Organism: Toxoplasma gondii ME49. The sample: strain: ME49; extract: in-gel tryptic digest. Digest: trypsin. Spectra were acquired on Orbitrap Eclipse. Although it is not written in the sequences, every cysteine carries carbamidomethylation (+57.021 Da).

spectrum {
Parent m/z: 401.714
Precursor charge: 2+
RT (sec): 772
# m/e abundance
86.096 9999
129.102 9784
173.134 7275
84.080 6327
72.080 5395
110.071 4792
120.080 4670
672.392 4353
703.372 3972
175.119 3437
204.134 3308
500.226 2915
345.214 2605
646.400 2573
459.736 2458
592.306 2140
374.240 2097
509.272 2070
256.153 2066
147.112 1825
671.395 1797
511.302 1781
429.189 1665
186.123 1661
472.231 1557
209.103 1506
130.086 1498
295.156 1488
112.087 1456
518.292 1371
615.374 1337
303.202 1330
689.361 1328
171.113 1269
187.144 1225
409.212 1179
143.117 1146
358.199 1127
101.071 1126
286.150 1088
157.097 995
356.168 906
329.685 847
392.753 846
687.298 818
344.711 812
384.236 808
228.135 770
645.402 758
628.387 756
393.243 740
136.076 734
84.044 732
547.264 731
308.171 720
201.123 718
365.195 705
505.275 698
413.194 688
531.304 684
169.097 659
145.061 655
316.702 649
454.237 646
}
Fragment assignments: {"Imm-V": 72.080, "Imm-K-NH3": 84.080, "Imm-H": 110.071, "Imm-F": 120.080, "y1-H2O": 129.102, "y1-NH3": 130.086, "b2": 145.061, "y1": 147.112, "y2-H2O": 186.123, "y2": 204.134, "int(AVG)": 228.135, "y5²⁺": 256.153, "y3": 303.202, "int(HAV)": 308.171, "y6²⁺": 329.685, "y7²⁺": 358.199, "int(HAVG)": 365.195, "y4": 374.240, "int(GFHA)": 413.194, "b4": 429.189, "a5": 472.231, "b5": 500.226, "y5": 511.302}
Match: SGFHAVGK
Posterior probability: 99%
Mods: none | Calculated monoisotopic mass: 801.4133 Da | Matched intensity: 45% | Bond coverage: 7 of 7 | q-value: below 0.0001 | Protein match: Eukaryotic initiation factor-2 beta, putative (TGME49_235540, A0A125YH36) | Species: Toxoplasma gondii | Neutral mass: 801.413 Da | Order not shown by the fragments: none